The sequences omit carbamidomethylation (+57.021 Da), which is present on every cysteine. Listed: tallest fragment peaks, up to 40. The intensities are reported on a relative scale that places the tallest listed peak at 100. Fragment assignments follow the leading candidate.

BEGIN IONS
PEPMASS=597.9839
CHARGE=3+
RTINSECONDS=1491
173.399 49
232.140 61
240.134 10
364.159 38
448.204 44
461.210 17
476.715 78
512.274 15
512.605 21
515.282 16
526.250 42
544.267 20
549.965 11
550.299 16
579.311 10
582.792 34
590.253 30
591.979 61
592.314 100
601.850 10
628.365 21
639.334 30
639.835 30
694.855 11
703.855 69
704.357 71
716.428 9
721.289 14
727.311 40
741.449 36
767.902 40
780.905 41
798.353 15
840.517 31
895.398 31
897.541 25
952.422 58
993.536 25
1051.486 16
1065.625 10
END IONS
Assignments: 232.140 y2 +GR | 461.210 y4 +ND | 590.253 y5 +E | 727.311 y6 +H | 364.159 y6^2+ | 798.353 y7 +A | 895.398 y8 +P | 448.204 y8^2+ | 952.422 y9 +G | 476.715 y9^2+ | 1051.486 y10 +V | 526.250 y10^2+ | 582.792 y11^2+ +L | 639.334 y12^2+ +I | 703.855 y13^2+ +E | 767.902 y14^2+ +K | 512.274 y14^3+ | 549.965 y15^3+ +L | 515.282 b5 | 628.365 b6 +I | 741.449 b7 +L | 840.517 b8 +V | 897.541 b9 +G | 1065.625 b11 +PA | 601.850 b12^2+ +H | 780.905 b15^2+ +END | 694.855 y13-H2O^2+ | 240.134 b3-H2O | 591.979 p-H2O^3+ | 512.605 y14^3+ M+1 | 550.299 y15^3+ M+1 | 592.314 p-H2O^3+ M+1 | 639.835 y12^2+ M+1 | 704.357 y13^2+ M+1
Sequences that fit:
1. GSLKEILVGPAHENDGR, probability 0.99
Protein match: Putative oxidoreductase (FEAC_05060, A0A0D8FWX2)
Organism: Ferrimicrobium acidiphilum
Precursor neutral mass: 1790.930 Da

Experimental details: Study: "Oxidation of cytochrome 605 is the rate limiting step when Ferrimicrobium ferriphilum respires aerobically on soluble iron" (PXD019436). The sample derives from Ferrimicrobium acidiphilum DSM 19497. The sample: run type: fraction series; strain: DSM 19497; material: cells; fraction: basic reverse phase fraction 10. Protein cleavage by trypsin. The mass spectrometer used was Orbitrap Fusion, with HCD as the fragmentation method.